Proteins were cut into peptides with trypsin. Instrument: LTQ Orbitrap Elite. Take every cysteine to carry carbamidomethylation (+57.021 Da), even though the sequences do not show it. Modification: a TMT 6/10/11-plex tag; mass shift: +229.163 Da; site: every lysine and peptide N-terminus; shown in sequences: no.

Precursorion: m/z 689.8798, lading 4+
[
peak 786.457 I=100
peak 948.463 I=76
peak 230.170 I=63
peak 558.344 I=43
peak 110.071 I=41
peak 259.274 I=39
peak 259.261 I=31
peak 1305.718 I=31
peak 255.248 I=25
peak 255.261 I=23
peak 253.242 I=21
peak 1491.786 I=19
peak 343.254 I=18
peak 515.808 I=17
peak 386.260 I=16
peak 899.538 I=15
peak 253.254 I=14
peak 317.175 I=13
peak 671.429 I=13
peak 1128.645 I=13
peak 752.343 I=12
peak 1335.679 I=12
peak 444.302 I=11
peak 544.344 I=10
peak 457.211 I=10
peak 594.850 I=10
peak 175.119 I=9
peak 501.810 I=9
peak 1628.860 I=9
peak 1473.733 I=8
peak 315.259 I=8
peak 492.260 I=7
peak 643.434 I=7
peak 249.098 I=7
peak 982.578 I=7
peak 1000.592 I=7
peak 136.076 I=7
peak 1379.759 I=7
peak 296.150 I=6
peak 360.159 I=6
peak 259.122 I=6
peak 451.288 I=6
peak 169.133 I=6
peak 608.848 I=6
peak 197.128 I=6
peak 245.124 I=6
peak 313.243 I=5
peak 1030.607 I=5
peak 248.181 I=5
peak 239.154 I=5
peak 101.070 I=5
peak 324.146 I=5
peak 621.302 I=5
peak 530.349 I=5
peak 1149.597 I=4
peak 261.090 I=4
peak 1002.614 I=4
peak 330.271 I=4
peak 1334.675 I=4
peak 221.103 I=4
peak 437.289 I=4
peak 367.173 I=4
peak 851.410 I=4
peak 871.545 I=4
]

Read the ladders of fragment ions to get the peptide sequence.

Precursor record: m/z 689.8798 | charge 4+ | neutral mass 2755.490 Da.

The y series is read from the C-terminus and starts from water plus a proton (19.018):
y1 175.119: +156.101 = R
y 492.260: +317.141 = a gap of unknown composition
y 621.302: +129.042 = E
y 752.343: +131.041 = M
y 851.410: +99.067 = V
y 948.463: +97.053 = P
y 1305.718: +357.255 = K(+229.16)
y 1628.860: +323.142 = a gap (could be H + W, in either order)
Last y ion to whole peptide (MH+): 1127.64 = a gap of unknown composition

b ladder from the N-terminus, baseline proton = 1.007:
b1 343.254: +342.247 = L/I with the terminal +229.16
b2 444.302: +101.048 = T
b3 558.344: +114.042 = N
b4 671.429: +113.085 = L/I
b5 786.457: +115.028 = D
b6 899.538: +113.081 = L/I
b7 1000.592: +101.054 = T
b8 1128.645: +128.053 = Q

Partial sequence: LTNLDLTQ(323.142 Da)KPVME(317.141 Da)R. Mass does not tell L from I, so L stands for either.

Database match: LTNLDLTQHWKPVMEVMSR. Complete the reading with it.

323.142: HW, 323.138 by calculation
317.141: VMS, 317.141 by calculation
Total: 2755.492 Da calculated, 2755.490 Da from the precursor.

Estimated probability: 99%
Ions assigned:
y1 +R	175.119
y4 +VMS	492.260
y5 +E	621.302
y6 +M	752.343
y7 +V	851.410
y8 +P	948.463
y9 +K	1305.718
y11 +HW	1628.860
b1 +L	343.254
b2 +T	444.302
b3 +N	558.344
b4 +L	671.429
b5 +D	786.457
b6 +L	899.538
b7 +T	1000.592
b8 +Q	1128.645
y2-NH3	245.124
b7-H2O	982.578
a1	315.259
a3	530.349
a4	643.434
a6	871.545
PV-CO internal	169.133
PV internal	197.128
ME internal	261.090
HW-CO internal	296.150
HW internal	324.146
VME internal	360.159
TQH internal	367.173
PVME internal	457.211
WK internal	544.344
immonium Q	101.070
immonium H	110.071
whole tag	230.170